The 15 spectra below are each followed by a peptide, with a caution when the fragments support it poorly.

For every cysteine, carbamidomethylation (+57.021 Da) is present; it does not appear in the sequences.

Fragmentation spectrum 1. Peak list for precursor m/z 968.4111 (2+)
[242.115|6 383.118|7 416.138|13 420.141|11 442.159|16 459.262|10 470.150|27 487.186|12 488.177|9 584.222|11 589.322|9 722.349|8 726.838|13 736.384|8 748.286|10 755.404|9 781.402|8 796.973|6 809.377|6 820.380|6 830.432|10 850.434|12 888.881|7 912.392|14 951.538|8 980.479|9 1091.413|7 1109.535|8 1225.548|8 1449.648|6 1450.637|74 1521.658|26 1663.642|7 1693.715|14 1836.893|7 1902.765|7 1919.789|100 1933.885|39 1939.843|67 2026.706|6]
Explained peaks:
y5	589.322
y6	736.384
y7	850.434
y12	1449.648
b4	416.138
b5	487.186
b6	584.222
b5-NH3	470.150
ID: NEN(deam)GAPEDEENFEEAIK, 75% or N(deam)ENGAPEDEENFEEAIK, 15%
Positional isomers that this scan does not fully resolve.

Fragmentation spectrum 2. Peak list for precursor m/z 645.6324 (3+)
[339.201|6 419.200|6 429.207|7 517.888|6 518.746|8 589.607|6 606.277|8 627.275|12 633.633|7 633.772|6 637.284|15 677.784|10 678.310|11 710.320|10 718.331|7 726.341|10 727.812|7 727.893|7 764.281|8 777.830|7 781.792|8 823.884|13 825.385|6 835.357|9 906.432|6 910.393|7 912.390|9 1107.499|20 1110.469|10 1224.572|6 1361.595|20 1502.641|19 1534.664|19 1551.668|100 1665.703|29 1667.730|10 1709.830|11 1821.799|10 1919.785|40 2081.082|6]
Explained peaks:
y6	627.275
y7	726.341
y11++	633.772
y13++	727.812
y14	1551.668
y15	1665.703
y17	1821.799
ID: LGVNPTSCHGWVLGEHGD, 90%

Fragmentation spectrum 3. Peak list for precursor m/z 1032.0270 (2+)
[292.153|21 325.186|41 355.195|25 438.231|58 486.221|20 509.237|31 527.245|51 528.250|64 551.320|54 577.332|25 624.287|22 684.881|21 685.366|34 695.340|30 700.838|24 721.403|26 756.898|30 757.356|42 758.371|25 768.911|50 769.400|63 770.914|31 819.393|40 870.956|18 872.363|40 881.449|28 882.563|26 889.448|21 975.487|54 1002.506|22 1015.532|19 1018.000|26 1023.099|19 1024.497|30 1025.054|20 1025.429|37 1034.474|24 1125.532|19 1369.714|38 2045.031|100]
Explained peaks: -
ID: not identified

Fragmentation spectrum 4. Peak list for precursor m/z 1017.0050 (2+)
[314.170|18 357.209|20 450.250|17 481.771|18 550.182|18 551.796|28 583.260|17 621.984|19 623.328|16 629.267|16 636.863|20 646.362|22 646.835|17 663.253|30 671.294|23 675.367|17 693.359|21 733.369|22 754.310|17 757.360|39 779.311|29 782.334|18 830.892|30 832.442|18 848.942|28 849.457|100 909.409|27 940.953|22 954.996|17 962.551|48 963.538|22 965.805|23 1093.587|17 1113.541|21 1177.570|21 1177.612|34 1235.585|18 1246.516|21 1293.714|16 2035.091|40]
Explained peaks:
b6	693.359
b8	849.457
b9	962.551
b9++	481.771
b10	1093.587
y4-H2O	357.209
b6-H2O	675.367
b7-NH3	733.369
b8-NH3	832.442
b11-NH3	1177.612
ID: NLHNITGVLMTDSDFVSAV, 60%

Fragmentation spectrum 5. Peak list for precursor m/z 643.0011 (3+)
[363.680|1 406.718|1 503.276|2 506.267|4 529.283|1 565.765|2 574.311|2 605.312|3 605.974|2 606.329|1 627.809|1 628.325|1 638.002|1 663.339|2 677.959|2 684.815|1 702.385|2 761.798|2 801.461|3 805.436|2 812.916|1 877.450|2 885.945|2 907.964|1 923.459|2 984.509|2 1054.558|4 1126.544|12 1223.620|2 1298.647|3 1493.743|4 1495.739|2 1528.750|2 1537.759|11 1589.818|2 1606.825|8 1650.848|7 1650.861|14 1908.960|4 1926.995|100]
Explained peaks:
y6	702.385
y7	801.461
y15	1537.759
y16	1650.848
y17+++	605.312
b11	1126.544
b16-H2O	1606.825
parent	1926.995
ID: LYIGLAGLATDVQTVAQR with a calcium ion in place of two protons (+37.947 Da); the site is not settled, 35% or RSMESLFAKPSWMKTK, 5%
More than one sequence is compatible with the scan.

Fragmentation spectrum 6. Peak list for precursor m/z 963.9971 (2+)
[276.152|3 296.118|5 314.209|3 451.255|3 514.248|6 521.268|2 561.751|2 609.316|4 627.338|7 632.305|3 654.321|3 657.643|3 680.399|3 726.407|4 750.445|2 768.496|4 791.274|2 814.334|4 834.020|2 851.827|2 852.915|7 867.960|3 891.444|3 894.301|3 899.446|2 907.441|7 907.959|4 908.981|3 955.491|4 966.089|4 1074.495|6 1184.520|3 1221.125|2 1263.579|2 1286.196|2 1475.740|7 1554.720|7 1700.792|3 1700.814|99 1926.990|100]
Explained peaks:
y2	276.152
y6	814.334
y8	1074.495
y14	1700.814
y15++	907.441
b6	627.338
b6-H2O	609.316
parent-NH3++	955.491
parent	1926.990
int(SIL)	314.209
int(PESSI)	514.248
ID: ILPESSILFLCDLQEK with a sodium ion in place of a proton (+21.982 Da) (unlocalised), 40%

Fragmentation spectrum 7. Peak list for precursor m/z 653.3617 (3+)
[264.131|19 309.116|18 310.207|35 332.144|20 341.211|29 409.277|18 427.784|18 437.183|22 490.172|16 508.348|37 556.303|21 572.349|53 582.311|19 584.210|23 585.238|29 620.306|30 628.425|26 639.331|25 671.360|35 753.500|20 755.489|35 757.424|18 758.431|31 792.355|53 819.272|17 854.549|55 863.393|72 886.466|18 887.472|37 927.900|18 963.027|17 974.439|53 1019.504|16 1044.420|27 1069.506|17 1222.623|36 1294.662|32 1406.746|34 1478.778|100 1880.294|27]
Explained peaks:
y5	620.306
y7	792.355
y8	863.393
b8	854.549
int(PVLV)	409.277
int(PVLVV)	508.348
ID: AFKPVLVVIQAGDDNLMK, 90%

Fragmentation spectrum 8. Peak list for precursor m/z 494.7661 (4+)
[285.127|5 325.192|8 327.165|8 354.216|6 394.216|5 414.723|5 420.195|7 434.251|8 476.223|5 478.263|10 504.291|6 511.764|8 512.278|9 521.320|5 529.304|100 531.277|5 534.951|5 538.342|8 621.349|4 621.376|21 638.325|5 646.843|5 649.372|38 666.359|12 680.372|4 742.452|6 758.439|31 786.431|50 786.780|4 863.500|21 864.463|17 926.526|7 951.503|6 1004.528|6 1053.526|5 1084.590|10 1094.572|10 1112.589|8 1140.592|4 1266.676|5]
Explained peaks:
y5	529.304
y6	666.359
y8	864.463
y9	951.503
y10++	511.764
b5	521.320
b6	649.372
b6++	325.192
b7	786.431
b11	1112.589
y5-NH3	512.278
y10-H2O	1004.528
b5-NH3	504.291
b11-H2O	1094.572
b13-H2O++	646.843
a6	621.376
a7	758.439
a11	1084.590
int(PAAS)	327.165
int(PGQH)	420.195
ID: PIRPGQHPAASPTHPGTVR, 90%

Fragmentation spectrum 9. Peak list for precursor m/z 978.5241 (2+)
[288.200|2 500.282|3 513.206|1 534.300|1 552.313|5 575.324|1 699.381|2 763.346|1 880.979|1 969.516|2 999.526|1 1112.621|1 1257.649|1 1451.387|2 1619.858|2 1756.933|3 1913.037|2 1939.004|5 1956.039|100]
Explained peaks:
y2	288.200
y4	500.282
y11	1257.649
b5	552.313
b6	699.381
b9	999.526
b10	1112.621
b5-H2O	534.300
parent-H2O++	969.516
parent	1956.039
ID: SLHTLFGDKLCAIPN(deam)LR, 90%

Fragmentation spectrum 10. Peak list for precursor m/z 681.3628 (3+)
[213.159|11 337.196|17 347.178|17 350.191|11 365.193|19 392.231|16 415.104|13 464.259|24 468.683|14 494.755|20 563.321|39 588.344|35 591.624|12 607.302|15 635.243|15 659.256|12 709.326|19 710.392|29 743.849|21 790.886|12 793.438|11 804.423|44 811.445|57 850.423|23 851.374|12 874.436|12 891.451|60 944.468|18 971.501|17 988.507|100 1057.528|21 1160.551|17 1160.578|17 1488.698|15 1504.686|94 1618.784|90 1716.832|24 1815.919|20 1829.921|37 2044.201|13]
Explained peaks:
y9	1160.551
y12++	709.326
y13	1504.686
y15	1716.832
y16	1829.921
b2	213.159
y7-NH3	891.451
ID: VIIVISAGEN(deam)HEEKEFVK, 35%

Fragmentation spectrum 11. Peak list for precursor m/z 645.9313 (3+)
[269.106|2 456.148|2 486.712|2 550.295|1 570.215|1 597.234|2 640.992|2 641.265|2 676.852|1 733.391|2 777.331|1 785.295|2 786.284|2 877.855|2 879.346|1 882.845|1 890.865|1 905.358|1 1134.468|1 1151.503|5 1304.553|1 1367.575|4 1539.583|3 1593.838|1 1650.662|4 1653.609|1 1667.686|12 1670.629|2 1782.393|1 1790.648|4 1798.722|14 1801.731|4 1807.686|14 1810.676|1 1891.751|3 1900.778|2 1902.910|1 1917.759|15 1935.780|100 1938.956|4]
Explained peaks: -
ID: none found

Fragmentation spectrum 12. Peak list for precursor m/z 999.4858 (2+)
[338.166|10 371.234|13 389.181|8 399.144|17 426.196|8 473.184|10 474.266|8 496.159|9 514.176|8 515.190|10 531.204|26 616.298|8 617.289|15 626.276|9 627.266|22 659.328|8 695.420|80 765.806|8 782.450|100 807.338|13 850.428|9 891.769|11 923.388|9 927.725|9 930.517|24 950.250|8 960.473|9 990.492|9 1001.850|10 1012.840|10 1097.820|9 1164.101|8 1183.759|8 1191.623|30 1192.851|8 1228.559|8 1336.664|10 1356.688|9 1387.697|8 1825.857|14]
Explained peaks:
y3	371.234
y6	695.420
y7	782.450
y10	1191.623
y15	1825.857
b5	531.204
b7	807.338
y11-H2O	1336.664
b4-NH3	399.144
b5-NH3	514.176
b6-H2O	626.276
b6-NH3	627.266
parent-H2O++	990.492
ID: ATENDIYN(deam)FFSPLNPVR, 50%

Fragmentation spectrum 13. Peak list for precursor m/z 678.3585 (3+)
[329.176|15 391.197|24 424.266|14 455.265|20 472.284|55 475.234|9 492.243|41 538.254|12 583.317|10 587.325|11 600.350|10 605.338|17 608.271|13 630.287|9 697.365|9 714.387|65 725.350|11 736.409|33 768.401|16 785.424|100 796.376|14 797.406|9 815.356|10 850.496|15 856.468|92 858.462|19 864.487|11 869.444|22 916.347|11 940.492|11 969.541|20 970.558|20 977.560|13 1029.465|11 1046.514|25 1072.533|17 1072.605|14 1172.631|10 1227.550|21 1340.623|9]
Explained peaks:
y4	472.284
y5	600.350
y6	714.387
y7	785.424
y8	856.468
y9	969.541
b3	329.176
b4	492.243
b5	605.338
y4-NH3	455.265
y5-NH3	583.317
y6-NH3	697.365
y7-NH3	768.401
b5-H2O	587.325
b9-H2O	1046.514
int(INY)	391.197
ID: TINYLQETTLAANQPLSR, 99%

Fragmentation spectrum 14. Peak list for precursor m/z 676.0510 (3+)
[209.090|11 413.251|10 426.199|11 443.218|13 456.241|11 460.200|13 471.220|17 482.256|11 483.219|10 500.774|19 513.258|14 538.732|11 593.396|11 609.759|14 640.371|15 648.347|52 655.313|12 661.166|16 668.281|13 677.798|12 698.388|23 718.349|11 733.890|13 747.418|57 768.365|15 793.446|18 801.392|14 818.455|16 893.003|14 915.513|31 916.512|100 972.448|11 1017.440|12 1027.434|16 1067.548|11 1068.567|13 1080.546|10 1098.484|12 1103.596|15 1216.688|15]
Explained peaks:
y5	648.347
y6	747.418
y7	818.455
y8	915.513
y10	1103.596
y11	1216.688
b6	640.371
b8-NH3	793.446
ID: LIIGQN(deam)GILSTPAVSCIIR, 85%

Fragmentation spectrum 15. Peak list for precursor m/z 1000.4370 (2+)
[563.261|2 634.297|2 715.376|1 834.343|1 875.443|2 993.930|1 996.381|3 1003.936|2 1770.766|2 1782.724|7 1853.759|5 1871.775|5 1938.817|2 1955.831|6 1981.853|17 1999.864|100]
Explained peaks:
y5	563.261
y6	634.297
y8	875.443
y15	1770.766
b8	996.381
b15	1782.724
b16	1853.759
parent	1999.864
ID: TQLEELEDELQATEDAK plus a calcium ion in place of two protons (+37.947 Da), site not determined, 40%

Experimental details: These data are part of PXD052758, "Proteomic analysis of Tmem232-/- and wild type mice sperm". The sample was obtained from Mus musculus. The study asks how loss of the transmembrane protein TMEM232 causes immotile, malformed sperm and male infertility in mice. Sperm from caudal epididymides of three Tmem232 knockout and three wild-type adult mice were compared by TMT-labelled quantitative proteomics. Cleaved with trypsin. Instrument for these spectra: timsTOF Pro. Where isotope peaks gave a fragment's charge, it was converted to its singly charged m/z.